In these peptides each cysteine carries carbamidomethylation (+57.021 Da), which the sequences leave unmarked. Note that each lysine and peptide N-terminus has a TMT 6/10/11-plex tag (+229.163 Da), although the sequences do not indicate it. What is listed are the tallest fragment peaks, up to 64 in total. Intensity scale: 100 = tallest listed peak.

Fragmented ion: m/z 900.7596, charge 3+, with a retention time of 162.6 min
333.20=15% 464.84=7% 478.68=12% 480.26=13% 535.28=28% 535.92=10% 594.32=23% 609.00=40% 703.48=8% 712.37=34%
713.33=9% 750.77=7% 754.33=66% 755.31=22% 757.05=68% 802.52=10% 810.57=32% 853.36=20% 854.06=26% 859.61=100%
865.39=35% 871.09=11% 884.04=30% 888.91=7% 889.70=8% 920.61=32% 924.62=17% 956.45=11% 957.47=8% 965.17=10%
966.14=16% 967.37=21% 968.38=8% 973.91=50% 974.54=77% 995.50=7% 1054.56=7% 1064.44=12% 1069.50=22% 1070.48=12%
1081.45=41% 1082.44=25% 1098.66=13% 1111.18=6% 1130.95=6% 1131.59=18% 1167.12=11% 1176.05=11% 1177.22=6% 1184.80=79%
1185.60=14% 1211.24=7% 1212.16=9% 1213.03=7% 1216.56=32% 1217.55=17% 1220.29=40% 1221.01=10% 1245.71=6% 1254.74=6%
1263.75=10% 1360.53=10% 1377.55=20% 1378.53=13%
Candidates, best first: no peptide assigned
Observed mass: 2699.257 Da

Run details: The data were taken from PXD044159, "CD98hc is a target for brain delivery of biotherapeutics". Taxonomy: Homo sapiens. The digestion used trypsin. The instrument in this experiment was Orbitrap Fusion; ions were fragmented by CID. MS2 resolution: low (0.5 m/z tolerance).